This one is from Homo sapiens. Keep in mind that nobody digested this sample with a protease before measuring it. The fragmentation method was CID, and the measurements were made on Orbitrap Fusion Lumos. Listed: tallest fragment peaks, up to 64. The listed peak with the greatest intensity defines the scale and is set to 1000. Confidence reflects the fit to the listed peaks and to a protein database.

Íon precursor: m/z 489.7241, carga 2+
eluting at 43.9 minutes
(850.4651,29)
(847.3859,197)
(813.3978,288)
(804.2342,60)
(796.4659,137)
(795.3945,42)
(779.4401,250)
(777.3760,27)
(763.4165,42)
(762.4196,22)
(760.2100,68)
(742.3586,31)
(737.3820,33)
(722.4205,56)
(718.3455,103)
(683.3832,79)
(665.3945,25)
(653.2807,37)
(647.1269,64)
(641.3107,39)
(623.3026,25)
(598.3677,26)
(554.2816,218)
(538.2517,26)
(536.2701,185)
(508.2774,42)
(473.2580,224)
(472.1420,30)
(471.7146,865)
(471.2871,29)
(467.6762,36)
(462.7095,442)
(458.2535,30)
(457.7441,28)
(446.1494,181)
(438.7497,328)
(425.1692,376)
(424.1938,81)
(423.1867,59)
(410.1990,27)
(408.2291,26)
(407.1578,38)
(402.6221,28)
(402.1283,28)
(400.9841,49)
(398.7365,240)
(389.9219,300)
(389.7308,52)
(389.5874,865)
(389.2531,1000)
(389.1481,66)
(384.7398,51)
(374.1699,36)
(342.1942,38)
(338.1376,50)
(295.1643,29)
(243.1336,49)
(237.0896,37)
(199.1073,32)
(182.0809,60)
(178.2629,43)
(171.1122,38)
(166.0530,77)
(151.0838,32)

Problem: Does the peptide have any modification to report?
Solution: Yes, it has oxidation on M9.

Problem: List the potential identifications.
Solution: EPVDISTAM[Oxidation] (0.99)

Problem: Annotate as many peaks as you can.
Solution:
166.0530 y1
199.1073 a2
237.0896 y2
338.1376 y3
407.1578 y4-H2O
423.1867 b4-H2O
425.1692 y4
536.2701 b5-H2O
538.2517 y5
554.2816 b5
623.3026 b6-H2O
641.3107 b6
653.2807 y6
742.3586 b7
795.3945 b8-H2O
813.3978 b8

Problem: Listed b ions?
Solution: b5, b6, b7 and b8.

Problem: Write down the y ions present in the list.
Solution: y1, y2, y3, y4, y5 and y6.

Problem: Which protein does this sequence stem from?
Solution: Protein SON (SON, P18583), residues 2219 to 2227.